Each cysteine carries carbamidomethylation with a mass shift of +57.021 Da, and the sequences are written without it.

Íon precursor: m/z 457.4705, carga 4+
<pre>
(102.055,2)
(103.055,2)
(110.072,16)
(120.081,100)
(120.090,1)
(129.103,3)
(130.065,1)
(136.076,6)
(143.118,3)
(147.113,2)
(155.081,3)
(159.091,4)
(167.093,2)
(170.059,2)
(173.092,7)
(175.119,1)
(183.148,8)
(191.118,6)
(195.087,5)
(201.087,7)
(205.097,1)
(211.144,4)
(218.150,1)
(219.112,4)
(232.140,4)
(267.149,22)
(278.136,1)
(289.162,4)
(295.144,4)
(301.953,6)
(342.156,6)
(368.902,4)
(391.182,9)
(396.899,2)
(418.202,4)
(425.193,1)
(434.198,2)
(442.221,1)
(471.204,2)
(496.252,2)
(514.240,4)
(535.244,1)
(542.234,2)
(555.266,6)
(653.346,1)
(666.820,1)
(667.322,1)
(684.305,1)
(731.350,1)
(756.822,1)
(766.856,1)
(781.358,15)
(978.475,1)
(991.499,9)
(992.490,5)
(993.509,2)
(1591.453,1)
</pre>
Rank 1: FFAEFGHPIPEHENR
Estimated probability: 0.99
Chemical formula: C85H115N23O23
Mass error: -0.4 ppm
Cleavages seen: 10 of 14
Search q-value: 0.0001
Source protein: ABC transporter G family member 6 (ABCG6, Q9FNB5)
Observed mass: 1825.853 Da
Peak identities: 102.06 is imm. E, 110.07 is imm. H, 120.08 is imm. F, 167.09 is int. GH-CO, 173.09 is int. AE-CO, 175.12 is y1, 183.15 is int. PI-CO, 191.12 is int. FA-CO, 195.09 is int. GH, 201.09 is int. AE, 205.10 is int. FG, 211.14 is int. PI, 219.11 is int. FA, 267.15 is a2, 278.14 is y4 2+, 289.16 is y2, 295.14 is b2, 342.16 is int. FGH, 391.18 is y6 2+, 418.20 is y3, 496.25 is y8 2+, 555.27 is y4, 666.82 is y11 2+, 667.32 is y11 2+ 13C, 684.31 is y5, 731.35 is y12 2+, 766.86 is y13 2+, 781.36 is y6, 991.50 is y8

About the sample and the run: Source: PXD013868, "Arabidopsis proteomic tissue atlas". Sample source (organism): Arabidopsis thaliana. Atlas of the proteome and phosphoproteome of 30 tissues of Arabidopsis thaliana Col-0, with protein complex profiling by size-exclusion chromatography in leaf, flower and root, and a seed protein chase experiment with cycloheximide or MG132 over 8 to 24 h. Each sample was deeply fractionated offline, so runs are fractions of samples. Experimental condition: strain: Columbia-0; genotype: wild type. Digestion was done with trypsin. Mass spectrometer: Q Exactive HF. Fragmentation method: HCD.